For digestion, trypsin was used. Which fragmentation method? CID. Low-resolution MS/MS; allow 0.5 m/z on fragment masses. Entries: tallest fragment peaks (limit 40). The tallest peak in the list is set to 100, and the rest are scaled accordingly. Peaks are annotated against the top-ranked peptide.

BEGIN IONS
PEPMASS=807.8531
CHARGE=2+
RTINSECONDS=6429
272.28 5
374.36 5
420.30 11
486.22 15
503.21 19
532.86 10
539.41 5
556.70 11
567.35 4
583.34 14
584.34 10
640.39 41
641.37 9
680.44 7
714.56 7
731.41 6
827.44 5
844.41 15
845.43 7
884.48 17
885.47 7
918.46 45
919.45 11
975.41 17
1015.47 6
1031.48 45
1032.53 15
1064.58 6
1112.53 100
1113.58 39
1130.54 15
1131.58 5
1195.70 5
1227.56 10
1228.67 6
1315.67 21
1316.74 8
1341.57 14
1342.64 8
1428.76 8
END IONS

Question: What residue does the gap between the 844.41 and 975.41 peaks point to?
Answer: The gap amounts to 131.00; the matching residue is methionine (M) at residue mass 131.04.

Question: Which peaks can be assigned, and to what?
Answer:
y4 420.30
b4-NH3 486.22
b4 503.21
y10++ 556.70
y5 583.34
y6 640.39
y6 isotope 641.37
b6 731.41
b7-NH3 827.44
b7 844.41
b7 isotope 845.43
y8 884.48
y8 isotope 885.47
b8 975.41
y10 1112.53
y10 isotope 1113.58
b10 1195.70
y11 1227.56
y11 isotope 1228.67
y12 1341.57
y12 isotope 1342.64
y13 1428.76

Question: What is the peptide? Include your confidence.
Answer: WSNDPMIMGYSEGK
Match confidence: confident, 99%